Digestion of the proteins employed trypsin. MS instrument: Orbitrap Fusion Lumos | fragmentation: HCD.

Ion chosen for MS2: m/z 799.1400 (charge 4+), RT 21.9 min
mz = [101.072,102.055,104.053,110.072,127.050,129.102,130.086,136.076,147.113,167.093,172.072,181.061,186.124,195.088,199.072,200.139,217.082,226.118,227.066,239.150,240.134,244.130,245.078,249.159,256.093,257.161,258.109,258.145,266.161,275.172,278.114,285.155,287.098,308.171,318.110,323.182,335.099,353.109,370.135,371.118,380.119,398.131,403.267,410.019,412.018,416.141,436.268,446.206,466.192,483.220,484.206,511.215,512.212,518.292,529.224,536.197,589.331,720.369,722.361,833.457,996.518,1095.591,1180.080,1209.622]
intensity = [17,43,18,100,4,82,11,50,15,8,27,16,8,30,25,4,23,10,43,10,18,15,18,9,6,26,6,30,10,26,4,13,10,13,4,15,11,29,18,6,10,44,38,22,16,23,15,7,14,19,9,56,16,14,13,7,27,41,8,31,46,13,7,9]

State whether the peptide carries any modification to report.
No modification to report.

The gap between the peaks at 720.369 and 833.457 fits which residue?
Difference 113.088, in line with leucine or isoleucine (L/I) (residue mass 113.084).

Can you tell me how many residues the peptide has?
Residue count: 27.

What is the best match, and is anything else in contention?
  EDGNILGHKLEYNYNSHNVYIMADKQK (99%)

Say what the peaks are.
101.072 (imm Q), 102.055 (a1), 104.053 (imm M), 110.072 (imm H), 129.102 (y1-18), 130.086 (y1-17), 136.076 (imm Y), 147.113 (y1), 167.093 (internal-GH-28), 172.072 (internal-GN), 195.088 (internal-GH), 217.082 (a2), 227.066 (b2-18), 244.130 (internal-DK), 245.078 (b2), 257.161 (y2-18), 258.145 (y2-17), 266.161 (internal-HK), 275.172 (y2), 278.114 (internal-YN), 285.155 (internal-GNI), 287.098 (internal-DGN), 308.171 (internal-LGH), 318.110 (internal-MAD), 323.182 (internal-GHK), 398.131 (b4-18), 403.267 (y3), 416.141 (b4), 436.268 (internal-LGHK), 446.206 (internal-MADK), 511.215 (b5-18), 518.292 (y4), 529.224 (b5), 589.331 (y5), 720.369 (y6), 833.457 (y7), 996.518 (y8), 1095.591 (y9), 1209.622 (y10)

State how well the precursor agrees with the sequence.
The theoretical value, m/z 799.1397, yields a relative error of +0.3 ppm.

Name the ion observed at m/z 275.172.
m/z 275.172 represents y2, namely the last 2 residues (QK), charge 1+.